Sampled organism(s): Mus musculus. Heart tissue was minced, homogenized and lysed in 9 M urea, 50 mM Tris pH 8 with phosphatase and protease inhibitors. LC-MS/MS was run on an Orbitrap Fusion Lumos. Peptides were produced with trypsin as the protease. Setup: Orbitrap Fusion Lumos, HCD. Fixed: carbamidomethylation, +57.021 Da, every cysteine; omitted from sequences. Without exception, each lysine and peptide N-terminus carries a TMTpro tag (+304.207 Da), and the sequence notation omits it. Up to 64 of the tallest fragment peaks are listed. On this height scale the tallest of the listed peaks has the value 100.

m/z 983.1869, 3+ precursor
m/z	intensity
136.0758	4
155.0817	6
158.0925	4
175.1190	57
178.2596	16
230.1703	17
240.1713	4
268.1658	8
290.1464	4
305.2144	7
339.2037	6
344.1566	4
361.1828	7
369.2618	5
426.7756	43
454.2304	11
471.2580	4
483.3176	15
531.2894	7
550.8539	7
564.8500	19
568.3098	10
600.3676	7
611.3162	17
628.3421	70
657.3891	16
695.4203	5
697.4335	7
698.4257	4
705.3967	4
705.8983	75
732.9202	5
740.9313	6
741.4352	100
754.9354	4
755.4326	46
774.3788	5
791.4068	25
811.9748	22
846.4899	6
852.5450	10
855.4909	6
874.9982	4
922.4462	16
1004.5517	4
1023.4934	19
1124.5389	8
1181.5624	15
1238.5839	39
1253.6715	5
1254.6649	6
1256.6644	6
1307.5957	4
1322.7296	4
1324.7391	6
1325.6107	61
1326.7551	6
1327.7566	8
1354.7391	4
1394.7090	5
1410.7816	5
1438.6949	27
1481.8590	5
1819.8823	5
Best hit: KDLYANN(-nh3)VLSGGTTMYPGIADR
Confidence: leaning
Measured neutral mass: 2946.539 Da
Peak labels: 136.0758 is imm Y, 155.0817 is PG internal, 158.0925 is y1-NH3, 175.1190 is y1, 268.1658 is PGI internal, 290.1464 is y2, 305.2144 is intact tag, 339.2037 is PGIA internal, 344.1566 is y3-NH3, 361.1828 is y3, 369.2618 is b1^2+, 426.7756 is b2^2+, 454.2304 is PGIAD internal, 483.3176 is b3^2+, 531.2894 is y5, 564.8500 is b4^2+, 600.3676 is b5^2+, 611.3162 is y6-NH3, 628.3421 is y6, 657.3891 is b6^2+, 705.8983 is b7^2+, 755.4326 is b8^2+, 774.3788 is y7-NH3, 791.4068 is y7, 811.9748 is b9^2+, 846.4899 is b10-H2O^2+, 852.5450 is b2, 855.4909 is b10^2+, 874.9982 is b11-H2O^2+, 922.4462 is y8, 1004.5517 is b14-H2O^2+, 1023.4934 is y9, 1124.5389 is y10, 1181.5624 is y11, 1238.5839 is y12, 1307.5957 is y13-H2O, 1325.6107 is y13, 1410.7816 is b7, 1438.6949 is y14